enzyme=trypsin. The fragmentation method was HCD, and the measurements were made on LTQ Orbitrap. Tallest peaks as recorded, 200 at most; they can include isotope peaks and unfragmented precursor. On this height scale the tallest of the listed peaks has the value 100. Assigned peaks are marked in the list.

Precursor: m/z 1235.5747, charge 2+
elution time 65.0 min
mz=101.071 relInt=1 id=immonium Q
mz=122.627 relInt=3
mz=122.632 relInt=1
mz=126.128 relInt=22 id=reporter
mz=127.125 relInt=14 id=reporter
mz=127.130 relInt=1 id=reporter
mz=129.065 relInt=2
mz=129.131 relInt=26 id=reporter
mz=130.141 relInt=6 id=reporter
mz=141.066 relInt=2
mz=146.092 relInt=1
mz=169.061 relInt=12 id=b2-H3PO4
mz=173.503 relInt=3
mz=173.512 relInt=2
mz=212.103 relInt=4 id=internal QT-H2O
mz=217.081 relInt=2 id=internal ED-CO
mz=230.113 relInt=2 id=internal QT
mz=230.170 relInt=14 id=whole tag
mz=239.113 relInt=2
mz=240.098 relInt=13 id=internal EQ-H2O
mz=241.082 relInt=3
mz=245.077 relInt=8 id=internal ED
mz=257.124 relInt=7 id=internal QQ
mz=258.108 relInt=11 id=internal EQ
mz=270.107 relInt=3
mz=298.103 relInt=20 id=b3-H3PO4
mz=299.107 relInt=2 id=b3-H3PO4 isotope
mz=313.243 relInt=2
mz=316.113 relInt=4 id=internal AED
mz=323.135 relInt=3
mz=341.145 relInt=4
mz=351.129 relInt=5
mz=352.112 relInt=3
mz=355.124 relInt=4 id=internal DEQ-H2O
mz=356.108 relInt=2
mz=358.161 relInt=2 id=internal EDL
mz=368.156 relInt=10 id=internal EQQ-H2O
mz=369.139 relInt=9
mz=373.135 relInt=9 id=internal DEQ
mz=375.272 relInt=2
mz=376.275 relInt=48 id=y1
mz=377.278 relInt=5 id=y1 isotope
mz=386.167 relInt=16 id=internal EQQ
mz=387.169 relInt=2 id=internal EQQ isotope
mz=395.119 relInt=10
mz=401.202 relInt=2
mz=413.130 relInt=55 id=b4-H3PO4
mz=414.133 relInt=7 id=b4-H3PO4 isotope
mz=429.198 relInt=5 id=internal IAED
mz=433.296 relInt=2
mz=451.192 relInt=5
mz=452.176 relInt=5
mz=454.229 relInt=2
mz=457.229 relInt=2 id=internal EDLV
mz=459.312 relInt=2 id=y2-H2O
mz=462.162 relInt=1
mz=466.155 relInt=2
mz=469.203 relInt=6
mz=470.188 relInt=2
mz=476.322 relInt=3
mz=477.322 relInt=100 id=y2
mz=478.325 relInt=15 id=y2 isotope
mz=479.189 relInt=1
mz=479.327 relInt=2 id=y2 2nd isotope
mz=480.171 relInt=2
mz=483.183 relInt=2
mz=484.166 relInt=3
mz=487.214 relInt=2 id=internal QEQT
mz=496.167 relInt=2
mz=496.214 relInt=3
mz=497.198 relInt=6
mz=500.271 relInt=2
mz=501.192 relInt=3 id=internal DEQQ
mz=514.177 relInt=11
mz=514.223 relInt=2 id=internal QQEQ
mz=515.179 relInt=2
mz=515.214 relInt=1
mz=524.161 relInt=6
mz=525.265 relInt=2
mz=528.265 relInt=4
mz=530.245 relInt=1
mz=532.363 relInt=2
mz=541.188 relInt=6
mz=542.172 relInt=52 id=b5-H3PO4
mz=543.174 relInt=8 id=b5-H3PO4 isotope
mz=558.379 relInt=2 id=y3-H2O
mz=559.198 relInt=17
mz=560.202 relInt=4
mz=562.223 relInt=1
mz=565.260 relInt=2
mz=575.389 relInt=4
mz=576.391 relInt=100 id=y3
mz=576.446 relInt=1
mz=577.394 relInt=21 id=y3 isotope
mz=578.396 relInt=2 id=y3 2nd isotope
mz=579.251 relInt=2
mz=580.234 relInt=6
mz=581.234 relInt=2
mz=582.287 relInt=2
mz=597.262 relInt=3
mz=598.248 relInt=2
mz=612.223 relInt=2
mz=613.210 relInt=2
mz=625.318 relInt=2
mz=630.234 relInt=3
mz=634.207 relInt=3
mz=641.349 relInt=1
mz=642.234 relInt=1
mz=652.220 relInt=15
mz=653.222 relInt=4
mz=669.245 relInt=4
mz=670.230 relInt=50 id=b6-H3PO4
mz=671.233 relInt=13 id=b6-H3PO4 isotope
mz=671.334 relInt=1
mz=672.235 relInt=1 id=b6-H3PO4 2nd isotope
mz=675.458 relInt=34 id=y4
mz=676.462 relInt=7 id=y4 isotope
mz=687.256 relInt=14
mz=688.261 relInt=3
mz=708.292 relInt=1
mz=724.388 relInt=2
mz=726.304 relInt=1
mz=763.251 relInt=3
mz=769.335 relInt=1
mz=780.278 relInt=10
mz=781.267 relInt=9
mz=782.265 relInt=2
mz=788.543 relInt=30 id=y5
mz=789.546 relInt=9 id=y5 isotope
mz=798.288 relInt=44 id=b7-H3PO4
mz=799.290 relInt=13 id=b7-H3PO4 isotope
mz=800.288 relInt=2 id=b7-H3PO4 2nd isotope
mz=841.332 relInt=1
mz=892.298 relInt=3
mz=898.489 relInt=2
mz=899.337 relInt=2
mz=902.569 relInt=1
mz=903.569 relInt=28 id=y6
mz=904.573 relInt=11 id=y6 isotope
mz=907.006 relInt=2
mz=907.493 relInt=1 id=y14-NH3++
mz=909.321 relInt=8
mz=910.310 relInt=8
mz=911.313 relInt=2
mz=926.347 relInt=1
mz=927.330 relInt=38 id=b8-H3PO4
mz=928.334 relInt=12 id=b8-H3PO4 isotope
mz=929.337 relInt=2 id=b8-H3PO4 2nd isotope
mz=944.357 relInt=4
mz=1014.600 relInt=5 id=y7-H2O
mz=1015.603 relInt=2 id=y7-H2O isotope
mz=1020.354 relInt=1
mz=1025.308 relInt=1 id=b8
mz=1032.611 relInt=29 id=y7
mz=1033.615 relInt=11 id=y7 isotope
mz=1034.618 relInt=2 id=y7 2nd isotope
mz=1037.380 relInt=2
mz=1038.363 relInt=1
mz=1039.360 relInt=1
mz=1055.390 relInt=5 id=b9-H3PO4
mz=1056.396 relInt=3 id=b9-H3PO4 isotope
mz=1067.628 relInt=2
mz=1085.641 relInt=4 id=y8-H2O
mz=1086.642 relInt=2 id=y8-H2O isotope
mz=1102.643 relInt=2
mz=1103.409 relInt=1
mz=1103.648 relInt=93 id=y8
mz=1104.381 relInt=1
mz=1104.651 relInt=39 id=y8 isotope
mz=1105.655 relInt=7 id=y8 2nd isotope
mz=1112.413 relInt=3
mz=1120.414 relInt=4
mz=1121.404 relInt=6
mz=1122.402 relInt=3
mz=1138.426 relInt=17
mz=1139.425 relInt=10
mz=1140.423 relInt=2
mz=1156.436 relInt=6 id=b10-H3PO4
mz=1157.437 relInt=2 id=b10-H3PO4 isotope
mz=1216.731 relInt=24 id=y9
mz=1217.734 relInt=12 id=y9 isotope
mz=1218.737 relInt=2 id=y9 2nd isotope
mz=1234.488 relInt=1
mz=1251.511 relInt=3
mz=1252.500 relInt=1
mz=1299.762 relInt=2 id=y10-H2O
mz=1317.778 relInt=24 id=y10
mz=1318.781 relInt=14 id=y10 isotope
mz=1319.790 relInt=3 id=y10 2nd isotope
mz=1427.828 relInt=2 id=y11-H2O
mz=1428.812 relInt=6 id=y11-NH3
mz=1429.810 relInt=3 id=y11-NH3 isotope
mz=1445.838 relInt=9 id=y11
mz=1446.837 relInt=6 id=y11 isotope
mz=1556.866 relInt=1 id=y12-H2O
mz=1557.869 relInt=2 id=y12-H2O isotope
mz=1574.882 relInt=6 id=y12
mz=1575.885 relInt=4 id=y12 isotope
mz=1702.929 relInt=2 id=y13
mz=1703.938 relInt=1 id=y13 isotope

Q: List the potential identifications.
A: (ac)-S(ph)GEDEQQEQTIAEDLVVTK(tmt)
Probability: 0.99
Close rivals: n/a